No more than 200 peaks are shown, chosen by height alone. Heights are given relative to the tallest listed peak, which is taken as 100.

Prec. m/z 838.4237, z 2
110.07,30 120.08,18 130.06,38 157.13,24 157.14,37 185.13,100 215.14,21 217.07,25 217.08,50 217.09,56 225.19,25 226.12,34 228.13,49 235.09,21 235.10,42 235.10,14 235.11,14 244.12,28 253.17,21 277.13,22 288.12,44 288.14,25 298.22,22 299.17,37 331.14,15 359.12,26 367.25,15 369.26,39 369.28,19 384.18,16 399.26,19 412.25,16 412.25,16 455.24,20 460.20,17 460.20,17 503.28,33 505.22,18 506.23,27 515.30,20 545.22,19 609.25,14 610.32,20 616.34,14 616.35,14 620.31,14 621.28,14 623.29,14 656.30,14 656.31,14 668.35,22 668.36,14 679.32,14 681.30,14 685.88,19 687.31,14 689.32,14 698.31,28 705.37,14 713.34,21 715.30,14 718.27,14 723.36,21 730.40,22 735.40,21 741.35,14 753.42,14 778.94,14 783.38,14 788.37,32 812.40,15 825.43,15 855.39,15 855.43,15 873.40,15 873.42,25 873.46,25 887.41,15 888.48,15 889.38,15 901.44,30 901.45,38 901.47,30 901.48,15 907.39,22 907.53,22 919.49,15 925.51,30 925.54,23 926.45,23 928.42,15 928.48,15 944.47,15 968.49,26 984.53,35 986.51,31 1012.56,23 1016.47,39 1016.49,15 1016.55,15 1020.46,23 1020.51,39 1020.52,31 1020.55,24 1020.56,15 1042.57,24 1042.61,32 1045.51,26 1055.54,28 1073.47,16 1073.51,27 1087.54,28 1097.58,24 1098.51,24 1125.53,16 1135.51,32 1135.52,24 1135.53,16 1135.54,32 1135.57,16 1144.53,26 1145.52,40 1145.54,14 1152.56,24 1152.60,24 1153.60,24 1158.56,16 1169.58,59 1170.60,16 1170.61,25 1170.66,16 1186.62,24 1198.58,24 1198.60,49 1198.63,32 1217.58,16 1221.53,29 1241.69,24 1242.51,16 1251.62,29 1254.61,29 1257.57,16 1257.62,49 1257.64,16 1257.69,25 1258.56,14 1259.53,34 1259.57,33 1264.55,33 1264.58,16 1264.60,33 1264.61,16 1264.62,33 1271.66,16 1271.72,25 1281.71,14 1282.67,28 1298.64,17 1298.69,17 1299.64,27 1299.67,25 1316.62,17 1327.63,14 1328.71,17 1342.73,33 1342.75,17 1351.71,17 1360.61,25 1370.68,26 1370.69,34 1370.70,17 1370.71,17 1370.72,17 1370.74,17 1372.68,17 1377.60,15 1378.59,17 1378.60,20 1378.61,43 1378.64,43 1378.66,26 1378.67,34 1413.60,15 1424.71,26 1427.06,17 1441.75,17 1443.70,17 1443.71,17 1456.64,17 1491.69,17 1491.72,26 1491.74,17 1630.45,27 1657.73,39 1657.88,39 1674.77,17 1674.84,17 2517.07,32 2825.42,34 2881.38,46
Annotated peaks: y_2 +DT at 235.10, y_9 at 1020.52, y_10 +D at 1135.54, y_11 +E at 1264.60, y_12 +N at 1378.61, y_13 +L at 1491.72, b_2 +IA at 185.13, b_3 +L at 298.22, b_4 +N at 412.25, b_6 +ED at 656.31, b_8 +LR at 925.51, b_9 +S at 1012.56, b_10 +W at 1198.63, b_11 +T at 1299.67, b_12 +A at 1370.69, b_12^2+ at 685.88, b_13 +A at 1441.75, y_2-H2O at 217.08, y_3-H2O at 288.12, y_5-H2O at 460.20, y_12-H2O at 1360.61, y_12-NH3^2+ at 681.30, b_8-H2O at 907.53, b_11-H2O at 1281.71, b_11-NH3 at 1282.67, b_13-NH3 at 1424.71, a_2 at 157.13, a_12 at 1342.73, ALN internal at 299.17, NED internal at 359.12
Rank 1: IALNEDLRSWTAADT
Conf.: 95%
Also possible: LALNEDLRSWTAADT (5%)
I/L variants: identical fragment masses.
Elemental formula: C72H114N20O26
Share of listed intensity explained: 19%
Precursor neutral mass: 1674.833 Da

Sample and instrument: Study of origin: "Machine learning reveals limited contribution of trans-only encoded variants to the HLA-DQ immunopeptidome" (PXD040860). This sample is of Homo sapiens origin. Recorded for this sample: run type: fraction series; strain: IHW09013; material: HLA-homozygous B lymphoblastoid cells; medium: RPMI with 15% fetal bovine serum and sodium pyruvate; extract: HLA-DQ-bound peptides (SPVL3 antibody affinity eluate); fraction: RP-HPLC fraction 22. The peptides were measured without protease digestion. Acquired on TripleTOF 5600.